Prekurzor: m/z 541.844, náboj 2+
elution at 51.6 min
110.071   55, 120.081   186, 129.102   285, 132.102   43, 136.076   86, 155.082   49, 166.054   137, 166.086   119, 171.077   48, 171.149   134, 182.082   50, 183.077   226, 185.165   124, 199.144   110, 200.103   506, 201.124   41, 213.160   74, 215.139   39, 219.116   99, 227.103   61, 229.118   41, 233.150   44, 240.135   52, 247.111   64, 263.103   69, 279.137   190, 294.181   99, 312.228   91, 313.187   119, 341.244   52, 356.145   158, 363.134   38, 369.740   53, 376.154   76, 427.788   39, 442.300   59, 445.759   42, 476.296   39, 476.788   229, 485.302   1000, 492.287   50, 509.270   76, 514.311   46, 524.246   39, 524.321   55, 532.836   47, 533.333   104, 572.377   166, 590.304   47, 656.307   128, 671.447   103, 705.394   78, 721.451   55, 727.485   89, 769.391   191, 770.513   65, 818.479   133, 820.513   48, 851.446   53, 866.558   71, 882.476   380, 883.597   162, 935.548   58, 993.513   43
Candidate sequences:
  AQRILRVNL [confident]
Modifications: none | Chemical formula: C47H87N17O12 | Calculated monoisotopic mass: 1081.6720 Da | Explained intensity: 19% | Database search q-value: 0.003
Matched peaks:
mz,ion
132.102,y1
183.077,b2-NH3
200.103,b2
229.118,y2-NH3
369.740,b6(2+)
442.300,y7(2+)
476.296,b8(2+)
532.836,p-H2O(2+)
533.333,p-NH3(2+)
721.451,b6-NH3
727.485,y6
820.513,b7-NH3
866.558,y7-NH3

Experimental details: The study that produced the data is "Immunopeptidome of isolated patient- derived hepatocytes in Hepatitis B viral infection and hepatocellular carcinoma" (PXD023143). The origin of the sample is Homo sapiens. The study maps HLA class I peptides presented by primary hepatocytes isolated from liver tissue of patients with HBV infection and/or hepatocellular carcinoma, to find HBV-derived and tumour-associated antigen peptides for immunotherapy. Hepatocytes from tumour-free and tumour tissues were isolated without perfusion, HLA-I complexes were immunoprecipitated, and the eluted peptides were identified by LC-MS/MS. The sample: extract: HLA-I bound peptides (immunoprecipitation). The spectra come from peptides that were not subjected to protease digestion. Run on Orbitrap Fusion Lumos, fragmented with HCD.